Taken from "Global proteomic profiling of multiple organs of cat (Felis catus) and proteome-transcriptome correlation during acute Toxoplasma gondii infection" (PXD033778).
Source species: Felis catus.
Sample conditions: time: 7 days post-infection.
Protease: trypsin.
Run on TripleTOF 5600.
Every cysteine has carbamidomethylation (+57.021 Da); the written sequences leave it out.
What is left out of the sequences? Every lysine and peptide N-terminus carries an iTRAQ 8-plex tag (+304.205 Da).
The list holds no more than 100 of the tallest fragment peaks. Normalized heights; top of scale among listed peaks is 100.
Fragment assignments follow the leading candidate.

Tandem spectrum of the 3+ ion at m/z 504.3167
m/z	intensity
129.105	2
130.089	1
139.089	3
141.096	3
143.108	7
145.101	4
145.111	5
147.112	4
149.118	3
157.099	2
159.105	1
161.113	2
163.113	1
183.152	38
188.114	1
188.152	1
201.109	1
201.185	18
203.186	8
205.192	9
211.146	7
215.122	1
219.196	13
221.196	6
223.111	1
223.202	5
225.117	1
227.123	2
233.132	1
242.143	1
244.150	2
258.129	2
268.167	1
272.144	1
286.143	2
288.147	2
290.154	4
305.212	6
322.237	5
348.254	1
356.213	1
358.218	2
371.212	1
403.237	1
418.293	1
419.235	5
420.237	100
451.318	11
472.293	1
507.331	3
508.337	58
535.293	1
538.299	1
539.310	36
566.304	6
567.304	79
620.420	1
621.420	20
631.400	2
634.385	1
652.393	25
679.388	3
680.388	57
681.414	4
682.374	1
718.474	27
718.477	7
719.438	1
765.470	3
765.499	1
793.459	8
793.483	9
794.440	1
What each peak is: 451.318 (y1+ +K), 508.337 (y2+ +G), 621.420 (y3+ +I), 718.477 (y4+ +P), 420.237 (b1+ +D), 567.304 (b2+ +F), 680.388 (b3+ +L), 539.310 (a2+), 652.393 (a3+), 305.212 (whole tag)
Top candidate: DFLIPIGK
Confidence: 99%
Other candidates: none found
PTMs: only the fixed ones; Chemical formula: C58[13C]14H119N15[15N]2O17; Monoisotopic mass: 1509.9380 Da; Protein: Pyruvate dehydrogenase E1 component subunit beta (PDHB, A0ABI7YSZ8); Taxon: Felis catus; Measured neutral mass: 1509.928 Da